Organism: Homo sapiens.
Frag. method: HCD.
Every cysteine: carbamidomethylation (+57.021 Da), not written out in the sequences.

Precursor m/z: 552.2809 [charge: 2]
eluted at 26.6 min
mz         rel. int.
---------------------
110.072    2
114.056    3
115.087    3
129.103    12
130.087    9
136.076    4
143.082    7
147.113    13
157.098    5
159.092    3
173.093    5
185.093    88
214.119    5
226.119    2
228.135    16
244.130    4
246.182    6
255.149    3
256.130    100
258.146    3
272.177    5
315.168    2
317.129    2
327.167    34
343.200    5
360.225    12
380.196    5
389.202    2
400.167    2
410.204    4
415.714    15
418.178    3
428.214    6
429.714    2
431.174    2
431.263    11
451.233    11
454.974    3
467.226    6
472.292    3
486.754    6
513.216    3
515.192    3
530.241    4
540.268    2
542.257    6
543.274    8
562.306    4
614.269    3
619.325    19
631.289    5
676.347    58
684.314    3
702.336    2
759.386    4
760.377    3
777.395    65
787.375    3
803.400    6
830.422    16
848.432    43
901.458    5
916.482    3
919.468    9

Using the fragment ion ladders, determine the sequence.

With a charge of 2+, the precursor at m/z 552.2809 amounts to 1102.547 Da as a neutral molecule.

y series, read from the C-terminus, starting from water plus a proton (19.018):
y1 147.113: +128.095 = K
y2 246.182: +99.069 = V
y3 360.225: +114.043 = N
y4 431.263: +71.038 = A
y5 562.306: +131.043 = M
y6 619.325: +57.019 = G
y7 676.347: +57.022 = G
y8 777.395: +101.048 = T
y9 848.432: +71.037 = A
y10 919.468: +71.036 = A
Taking the last y ion from MH+ leaves 184.09 = a gap that fits P + S (order open)

b series, read from the N-terminus, beginning at a proton (1.007):
b1 114.056: +113.049 = A with the terminal +42.01
b2 185.093: +71.037 = A
b3 256.130: +71.037 = A
b4 327.167: +71.037 = A
b5 428.214: +101.047 = T
b? 542.257: +114.043 = a gap consistent with N, or G + G

The peptide comes out as (ac)-AAAATGGMANVK, calculated mass 1102.544 Da.

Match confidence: 0.99
Ions assigned:
114.056 b1
115.087 AA-CO internal
129.103 y1-H2O
130.087 y1-NH3
143.082 AA internal
147.113 y1
157.098 a2
173.093 AT internal
185.093 b2
214.119 NV internal
226.119 AAT-H2O internal
228.135 a3
244.130 AAT internal
246.182 y2
256.130 b3
315.168 AAAT internal
317.129 MAN internal
327.167 b4
343.200 y3-NH3
360.225 y3
380.196 y8-H2O++
389.202 y8++
410.204 b5-H2O
415.714 y9-H2O++
428.214 b5
431.263 y4
451.233 y10-H2O++
467.226 b6-H2O
486.754 y11-H2O++
542.257 b7
543.274 precursor-H2O++
562.306 y5
619.325 y6
676.347 y7
759.386 y8-H2O
777.395 y8
830.422 y9-H2O
848.432 y9
901.458 y10-H2O
919.468 y10